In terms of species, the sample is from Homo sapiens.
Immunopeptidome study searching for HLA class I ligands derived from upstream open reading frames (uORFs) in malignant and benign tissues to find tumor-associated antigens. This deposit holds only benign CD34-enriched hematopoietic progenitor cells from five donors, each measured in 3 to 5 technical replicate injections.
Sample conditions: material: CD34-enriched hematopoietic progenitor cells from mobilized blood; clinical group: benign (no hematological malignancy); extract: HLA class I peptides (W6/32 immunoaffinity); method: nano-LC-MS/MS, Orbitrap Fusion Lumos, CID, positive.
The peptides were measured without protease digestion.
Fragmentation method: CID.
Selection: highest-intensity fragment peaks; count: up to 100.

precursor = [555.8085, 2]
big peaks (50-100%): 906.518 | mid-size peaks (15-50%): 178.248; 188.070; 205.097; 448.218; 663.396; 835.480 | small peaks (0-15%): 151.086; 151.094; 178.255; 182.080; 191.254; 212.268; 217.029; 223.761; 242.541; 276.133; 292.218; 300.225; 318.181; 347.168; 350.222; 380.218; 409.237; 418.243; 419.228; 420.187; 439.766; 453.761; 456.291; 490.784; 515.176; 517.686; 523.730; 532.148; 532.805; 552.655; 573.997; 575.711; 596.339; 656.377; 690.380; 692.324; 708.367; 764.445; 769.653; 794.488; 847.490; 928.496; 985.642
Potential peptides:
  RVFFITAAW (0.99)
Modifications: none; Chemical formula: C56H79N13O11; Theoretical neutral mass: 1109.6022 Da; Matched intensity: 59%; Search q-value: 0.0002; Taxon: Homo sapiens; Measured neutral mass: 1109.602 Da; Order not fixed by the main ion series: R1-F3, F4-I5
Annotated peaks:
205.10 y1
276.13 y2
347.17 y3
409.24 b7-18^2
418.24 b7^2
448.22 y4
453.76 b8^2
663.40 b5
708.37 y6
764.45 b6
835.48 b7
906.52 b8